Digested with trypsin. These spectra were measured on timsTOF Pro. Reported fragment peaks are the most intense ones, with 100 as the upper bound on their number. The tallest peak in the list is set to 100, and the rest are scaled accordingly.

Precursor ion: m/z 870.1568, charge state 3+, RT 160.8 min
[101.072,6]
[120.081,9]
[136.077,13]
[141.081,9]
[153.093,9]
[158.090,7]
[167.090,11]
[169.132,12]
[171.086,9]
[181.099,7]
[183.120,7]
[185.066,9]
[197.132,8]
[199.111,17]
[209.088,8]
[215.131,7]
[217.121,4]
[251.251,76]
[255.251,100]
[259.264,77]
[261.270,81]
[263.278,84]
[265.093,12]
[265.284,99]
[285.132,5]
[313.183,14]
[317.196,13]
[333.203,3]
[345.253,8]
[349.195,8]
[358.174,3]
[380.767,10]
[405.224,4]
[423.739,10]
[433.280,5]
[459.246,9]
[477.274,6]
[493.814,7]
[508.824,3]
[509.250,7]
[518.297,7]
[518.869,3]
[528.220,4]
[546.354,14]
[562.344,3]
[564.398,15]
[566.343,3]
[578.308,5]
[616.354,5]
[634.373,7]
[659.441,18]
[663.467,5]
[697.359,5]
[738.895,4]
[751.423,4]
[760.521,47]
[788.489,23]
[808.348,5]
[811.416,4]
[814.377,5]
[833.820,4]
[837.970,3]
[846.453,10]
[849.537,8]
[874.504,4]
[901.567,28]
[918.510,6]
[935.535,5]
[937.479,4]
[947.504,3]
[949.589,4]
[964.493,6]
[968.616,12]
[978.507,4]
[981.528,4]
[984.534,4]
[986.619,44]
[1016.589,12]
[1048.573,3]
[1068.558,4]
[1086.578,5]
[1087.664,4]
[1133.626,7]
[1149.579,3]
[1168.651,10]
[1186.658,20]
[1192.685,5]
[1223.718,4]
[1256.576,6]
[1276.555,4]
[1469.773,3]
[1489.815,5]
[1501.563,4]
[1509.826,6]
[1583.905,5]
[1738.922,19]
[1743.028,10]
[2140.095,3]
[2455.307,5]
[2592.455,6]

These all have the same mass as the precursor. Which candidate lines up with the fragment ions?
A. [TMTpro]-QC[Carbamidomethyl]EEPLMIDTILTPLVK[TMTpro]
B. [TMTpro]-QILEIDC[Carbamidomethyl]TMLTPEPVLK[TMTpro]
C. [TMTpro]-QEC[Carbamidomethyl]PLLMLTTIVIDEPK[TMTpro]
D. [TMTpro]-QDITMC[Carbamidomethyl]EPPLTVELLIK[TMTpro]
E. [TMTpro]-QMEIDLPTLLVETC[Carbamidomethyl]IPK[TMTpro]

B, [TMTpro]-QILEIDC[Carbamidomethyl]TMLTPEPVLK[TMTpro]. b and y ions matched to peaks: 4 for A, 13 for B, 1 for C, 2 for D and 1 for E.

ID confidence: confident
Fragment matches: [(101.07, "imm. Q"), (380.77, "y4 2+"), (433.28, "b1"), (493.81, "y6 2+"), (546.35, "b2"), (564.40, "y2"), (659.44, "b3"), (663.47, "y3"), (760.52, "y4"), (788.49, "b4"), (901.57, "b5"), (968.62, "y6-H2O"), (986.62, "y6"), (1016.59, "b6"), (1087.66, "y7"), (2140.10, "b16-H2O")]